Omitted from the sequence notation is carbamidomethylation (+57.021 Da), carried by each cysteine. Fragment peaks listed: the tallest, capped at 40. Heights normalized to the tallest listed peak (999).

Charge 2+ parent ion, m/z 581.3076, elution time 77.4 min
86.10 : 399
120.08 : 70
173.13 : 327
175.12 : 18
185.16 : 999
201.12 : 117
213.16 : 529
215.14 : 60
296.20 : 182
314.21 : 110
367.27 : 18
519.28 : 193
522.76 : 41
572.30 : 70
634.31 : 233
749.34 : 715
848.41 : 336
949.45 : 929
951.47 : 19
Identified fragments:
ion	m/z
y1 +R	175.12
y5	519.28
y6 +D	634.31
y7 +D	749.34
y8 +V	848.41
y9 +T	949.45
b2 +VL	213.16
b3 +T	314.21
y10-H2O++	522.76
b3-H2O	296.20
a2	185.16
precursor-H2O++	572.30
int. TV-CO	173.13
int. TV	201.12
int. LT	215.14
imm L/I	86.10
Shortlist:
1. VLTVDDSSVAR | 99%
Modified residues: none
Calculated mass: 1160.6037 Da
Share of listed intensity explained: 98%
Backbone bonds with an ion: 6 of 10
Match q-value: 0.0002
Taxon: Pseudomonas putida

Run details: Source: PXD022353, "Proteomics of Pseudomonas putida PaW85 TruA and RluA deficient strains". The sample was obtained from Pseudomonas putida KT2440. Digestion protease: trypsin. The instrument used was LTQ Orbitrap XL.